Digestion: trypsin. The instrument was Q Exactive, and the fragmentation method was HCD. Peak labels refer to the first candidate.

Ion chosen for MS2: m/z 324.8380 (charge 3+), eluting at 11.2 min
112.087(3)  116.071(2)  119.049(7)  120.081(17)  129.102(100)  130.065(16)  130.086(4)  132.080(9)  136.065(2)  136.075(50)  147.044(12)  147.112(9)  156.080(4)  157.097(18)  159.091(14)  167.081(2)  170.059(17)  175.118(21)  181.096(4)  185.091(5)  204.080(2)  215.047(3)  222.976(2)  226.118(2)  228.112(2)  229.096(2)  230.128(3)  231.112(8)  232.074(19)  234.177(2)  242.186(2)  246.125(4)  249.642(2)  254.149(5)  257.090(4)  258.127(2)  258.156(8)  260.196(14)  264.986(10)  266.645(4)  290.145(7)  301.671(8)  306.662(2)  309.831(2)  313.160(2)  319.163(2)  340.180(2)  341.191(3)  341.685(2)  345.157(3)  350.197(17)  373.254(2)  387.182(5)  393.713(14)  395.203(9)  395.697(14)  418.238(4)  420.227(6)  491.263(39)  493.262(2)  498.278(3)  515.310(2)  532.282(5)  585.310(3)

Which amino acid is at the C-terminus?
R (arginine).

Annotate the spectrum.
y1 (175.118) | y4^2 (258.156) | y5^2 (301.671) | y6^2 (350.197) | y7^2 (393.713) | y4-NH3 (498.278) | y4-NH3^2 (249.642) | y5-NH3 (585.310) | y6-H2O^2 (341.191) | y6-NH3^2 (341.685) | a2 (246.125) | precursor-NH3^3 (319.163) | Imm-R-NH3 (112.087) | Imm-W (159.091)

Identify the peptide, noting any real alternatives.
WSPSPSRR
Conf.: 0.99

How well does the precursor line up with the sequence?
Error in ppm: -1.6 (calculated m/z 324.8385).

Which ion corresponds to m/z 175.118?
The ion observed at m/z 175.118 is y1. It represents the last residue (R), charge 1+.

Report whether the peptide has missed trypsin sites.
1, located after R7.